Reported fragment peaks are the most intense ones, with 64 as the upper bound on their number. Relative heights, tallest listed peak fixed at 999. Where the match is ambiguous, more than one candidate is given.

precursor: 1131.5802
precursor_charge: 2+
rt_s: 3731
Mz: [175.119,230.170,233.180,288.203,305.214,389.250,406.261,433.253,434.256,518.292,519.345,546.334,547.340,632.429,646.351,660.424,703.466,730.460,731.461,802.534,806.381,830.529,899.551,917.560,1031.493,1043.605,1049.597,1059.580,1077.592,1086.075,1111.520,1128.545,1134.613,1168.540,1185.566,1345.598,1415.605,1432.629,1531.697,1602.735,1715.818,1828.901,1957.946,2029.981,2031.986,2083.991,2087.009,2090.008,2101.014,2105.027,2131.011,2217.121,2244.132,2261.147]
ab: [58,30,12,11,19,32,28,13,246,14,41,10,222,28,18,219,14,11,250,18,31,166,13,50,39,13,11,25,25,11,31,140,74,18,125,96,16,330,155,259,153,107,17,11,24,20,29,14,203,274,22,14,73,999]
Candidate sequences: {"[TMTpro]-EIIAVSC[Carbamidomethyl]GPPQC[Carbamidomethyl]QETIR": 0.99}
Modified residues: a TMTpro tag on the N-terminus, carbamidomethylation on C7 and carbamidomethylation on C12
Calculated mass: 2261.1469 Da
Explained intensity: 63%
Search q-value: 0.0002
Species: Rattus norvegicus
Neutral mass: 2261.146 Da
Order not fixed by the main ion series: P10-Q11
Fragment matches: {"175.119": "y1", "288.203": "y2", "305.214": "cleaved tag", "389.250": "y3", "406.261": "a1", "434.256": "b1", "518.292": "y4", "519.345": "a2", "547.340": "b2", "632.429": "a3", "646.351": "y5", "660.424": "b3", "703.466": "a4", "731.461": "b4", "802.534": "a5", "806.381": "y6", "830.529": "b5", "899.551": "b6-H2O", "917.560": "b6", "1031.493": "y8", "1049.597": "a7", "1059.580": "b7-H2O", "1077.592": "b7", "1111.520": "y9-NH3", "1128.545": "y9", "1134.613": "b8", "1168.540": "y10-NH3", "1185.566": "y10", "1345.598": "y11", "1415.605": "y12-NH3", "1432.629": "y12", "1531.697": "y13", "1602.735": "y14", "1715.818": "y15", "1828.901": "y16", "1957.946": "b15-NH3"}

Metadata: Organism: Rattus norvegicus. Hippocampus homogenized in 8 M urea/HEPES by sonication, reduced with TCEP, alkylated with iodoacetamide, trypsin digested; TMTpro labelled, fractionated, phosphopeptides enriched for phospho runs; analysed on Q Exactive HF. The sample: material: hippocampus; time: young adult (8 weeks old at start); tmt mix: ethanol gavage and water gavage rats; fraction: 21. Protease used: trypsin. Acquired on Q Exactive HF.